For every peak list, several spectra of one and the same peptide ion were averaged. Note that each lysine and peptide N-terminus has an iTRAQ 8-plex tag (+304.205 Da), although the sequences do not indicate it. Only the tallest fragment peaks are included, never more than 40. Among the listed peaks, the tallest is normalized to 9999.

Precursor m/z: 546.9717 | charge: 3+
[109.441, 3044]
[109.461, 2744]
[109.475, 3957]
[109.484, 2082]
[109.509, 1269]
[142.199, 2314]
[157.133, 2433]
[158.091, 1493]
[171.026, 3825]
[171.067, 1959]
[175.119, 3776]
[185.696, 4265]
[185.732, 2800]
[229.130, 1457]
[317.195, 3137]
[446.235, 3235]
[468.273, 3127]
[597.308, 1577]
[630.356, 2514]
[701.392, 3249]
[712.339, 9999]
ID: YEDLLAAIEAAR, 99%
Mods: only the fixed ones
Formula: C66[13C]7H119N18[15N]O23
Explained intensity: 52%
From protein: Thioredoxin F2, chloroplastic (At5g16400, Q9XFH9)
Taxon: Arabidopsis thaliana
Assignments:
[109.441, 3044] [?]
[109.461, 2744] [?]
[109.475, 3957] [?]
[109.484, 2082] [?]
[109.509, 1269] [?]
[142.199, 2314] [?]
[157.133, 2433] [?]
[158.091, 1493] [y1-NH3]
[171.026, 3825] [?]
[171.067, 1959] [?]
[175.119, 3776] [y1]
[185.696, 4265] [?]
[185.732, 2800] [?]
[229.130, 1457] [y2-NH3]
[317.195, 3137] [y3]
[446.235, 3235] [y4]
[468.273, 3127] [b1]
[597.308, 1577] [b2]
[630.356, 2514] [y6]
[701.392, 3249] [y7]
[712.339, 9999] [b3]

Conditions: Organism(s): Arabidopsis thaliana. Ion dissociation was performed by HCD.